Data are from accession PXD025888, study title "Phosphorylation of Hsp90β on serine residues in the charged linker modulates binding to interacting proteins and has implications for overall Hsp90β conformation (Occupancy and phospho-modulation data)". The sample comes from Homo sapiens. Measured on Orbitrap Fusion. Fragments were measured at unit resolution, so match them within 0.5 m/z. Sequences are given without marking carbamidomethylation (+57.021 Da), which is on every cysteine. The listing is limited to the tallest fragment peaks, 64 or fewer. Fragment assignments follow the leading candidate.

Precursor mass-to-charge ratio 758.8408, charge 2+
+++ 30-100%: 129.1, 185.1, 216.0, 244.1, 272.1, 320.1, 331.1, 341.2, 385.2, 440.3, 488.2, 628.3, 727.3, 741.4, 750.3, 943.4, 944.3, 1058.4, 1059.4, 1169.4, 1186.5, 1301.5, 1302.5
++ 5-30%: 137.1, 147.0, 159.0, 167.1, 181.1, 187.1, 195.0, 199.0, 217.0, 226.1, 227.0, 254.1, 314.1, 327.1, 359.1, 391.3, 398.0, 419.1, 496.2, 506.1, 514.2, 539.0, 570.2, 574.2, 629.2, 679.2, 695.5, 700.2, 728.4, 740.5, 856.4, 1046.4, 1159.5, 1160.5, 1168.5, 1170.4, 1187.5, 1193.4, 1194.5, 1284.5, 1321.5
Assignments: 185.1 [y1], 272.1 [y2], 385.2 [y3], 514.2 [y4], 628.3 [y5], 727.3 [y6], 856.4 [y7], 943.4 [y8], 1058.4 [y9], 1186.5 [y10], 1301.5 [y11], 216.0 [b2], 331.1 [b3], 574.2 [b5], 167.1 [y1-H2O], 254.1 [y2-H2O], 496.2 [y4-H2O], 1168.5 [y10-H2O], 199.0 [b2-NH3], 314.1 [b3-NH3], 750.3 [precursor-H2O(2+)], 629.2 [y5+i], 728.4 [y6+i], 944.3 [y8+i], 1059.4 [y9+i], 1187.5 [y10+i], 1302.5 [y11+i]
Best candidate: SQDQDSEVNELSR(+10) (confidence 99%)
Modified residues: a heavy SILAC label on R13; Error: -0.4 ppm; Protein: Zinc finger CCCH domain-containing protein 18 (ZC3H18, Q86VM9); Protein positions: 78-90; Species: Homo sapiens; Observed mass: 1515.667 Da; Order not shown by the fragments: S1-Q2